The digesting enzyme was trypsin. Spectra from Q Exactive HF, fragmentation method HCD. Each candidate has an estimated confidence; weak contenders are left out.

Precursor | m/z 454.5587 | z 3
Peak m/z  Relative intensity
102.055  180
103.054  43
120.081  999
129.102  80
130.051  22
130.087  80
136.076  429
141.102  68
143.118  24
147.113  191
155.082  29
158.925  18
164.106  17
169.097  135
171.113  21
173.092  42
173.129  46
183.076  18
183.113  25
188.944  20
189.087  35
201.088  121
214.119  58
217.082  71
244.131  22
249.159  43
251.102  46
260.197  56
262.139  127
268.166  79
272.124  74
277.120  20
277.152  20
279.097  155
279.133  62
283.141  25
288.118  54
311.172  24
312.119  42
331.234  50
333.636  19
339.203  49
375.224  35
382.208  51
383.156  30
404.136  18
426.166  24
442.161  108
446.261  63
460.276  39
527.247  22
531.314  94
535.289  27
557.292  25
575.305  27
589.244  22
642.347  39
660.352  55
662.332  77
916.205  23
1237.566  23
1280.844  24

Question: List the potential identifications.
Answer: YDYIFEAEALK - 99%

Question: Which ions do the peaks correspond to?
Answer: E immonium at 102.055; F immonium at 120.081; y1-H2O at 129.102; y1-NH3 at 130.087; Y immonium at 136.076; y1 at 147.113; internal EA-CO at 173.092; internal EA-H2O at 183.076; internal EA at 201.088; a2 at 251.102; y2 at 260.197; internal AEA at 272.124; internal FE at 277.120; b2 at 279.097; y3 at 331.234; b3 at 442.161; y4 at 460.276; y5 at 531.314; y6-H2O at 642.347; y6 at 660.352

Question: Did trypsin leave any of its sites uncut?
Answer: None.

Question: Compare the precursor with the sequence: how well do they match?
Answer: The mass error is -0.6 ppm, as the calculated m/z is 454.5590.